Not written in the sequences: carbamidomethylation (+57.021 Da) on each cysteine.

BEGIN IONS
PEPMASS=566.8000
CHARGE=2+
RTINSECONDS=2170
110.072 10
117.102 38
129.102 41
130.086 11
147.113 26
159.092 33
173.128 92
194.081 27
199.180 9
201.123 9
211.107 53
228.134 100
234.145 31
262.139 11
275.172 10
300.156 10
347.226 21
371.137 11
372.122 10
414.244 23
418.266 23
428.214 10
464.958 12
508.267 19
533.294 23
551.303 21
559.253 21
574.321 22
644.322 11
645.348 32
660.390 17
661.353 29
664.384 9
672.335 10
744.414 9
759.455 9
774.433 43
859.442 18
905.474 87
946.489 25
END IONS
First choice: VQMLQDAISK [probable]
Modifications: none
Molecular formula: C48H85N13O16S
Precursor error: -9.1 ppm
Bonds covered: 8 of 9
Protein: Hsp90 co-chaperone Cdc37 (CDC37, Q16543)
Position in protein: 314-323
Species: Homo sapiens
Neutral mass: 1131.585 Da
Order not fixed by the main ion series: V1-Q2
Ions assigned: 129.10: y1-H2O, 130.09: y1-NH3, 147.11: y1, 173.13: int. IS-CO, 201.12: int. IS, 211.11: b2-NH3, 228.13: b2, 234.15: y2, 300.16: int. DAI, 347.23: y3, 418.27: y4, 428.21: int. LQDA, 508.27: y9-H2O²⁺, 533.29: y5, 644.32: y6-NH3, 661.35: y6, 774.43: y7, 905.47: y8

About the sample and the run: organism=Homo sapiens. Fragmentation method: HCD.